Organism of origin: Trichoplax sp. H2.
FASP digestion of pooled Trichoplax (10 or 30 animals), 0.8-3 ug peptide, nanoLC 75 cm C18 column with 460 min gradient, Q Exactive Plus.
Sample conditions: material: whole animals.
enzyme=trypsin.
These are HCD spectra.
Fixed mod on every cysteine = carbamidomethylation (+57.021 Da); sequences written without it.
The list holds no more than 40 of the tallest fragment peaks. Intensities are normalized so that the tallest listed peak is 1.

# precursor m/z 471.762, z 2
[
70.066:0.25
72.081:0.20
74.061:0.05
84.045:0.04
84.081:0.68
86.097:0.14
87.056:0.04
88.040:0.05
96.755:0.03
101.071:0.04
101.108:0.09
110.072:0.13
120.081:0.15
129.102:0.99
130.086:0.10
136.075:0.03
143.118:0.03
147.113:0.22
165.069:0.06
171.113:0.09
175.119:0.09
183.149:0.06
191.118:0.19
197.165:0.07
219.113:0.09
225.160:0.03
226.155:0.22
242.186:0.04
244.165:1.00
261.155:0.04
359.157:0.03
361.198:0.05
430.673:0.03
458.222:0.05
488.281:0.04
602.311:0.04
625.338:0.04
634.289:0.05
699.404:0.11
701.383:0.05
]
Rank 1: AFVHNLNK
ID confidence: firm, 99%
Modifications: none
Formula: C43H67N13O11
Theoretical neutral mass: 941.5083 Da
Bond coverage: 5 of 7
Protein match: Endothelin-converting enzyme 1 (TRIADDRAFT_63323, B3RZU7)
Location: 320-327
Peak assignments:
147.11  y1
261.16  y2
488.28  y4
625.34  y5
219.11  b2
129.10  y1-H2O
130.09  y1-NH3
191.12  a2
72.08  imm(V)
84.08  imm(K-NH3)
86.10  imm(L/I)
87.06  imm(N)
101.11  imm(K)
110.07  imm(H)
120.08  imm(F)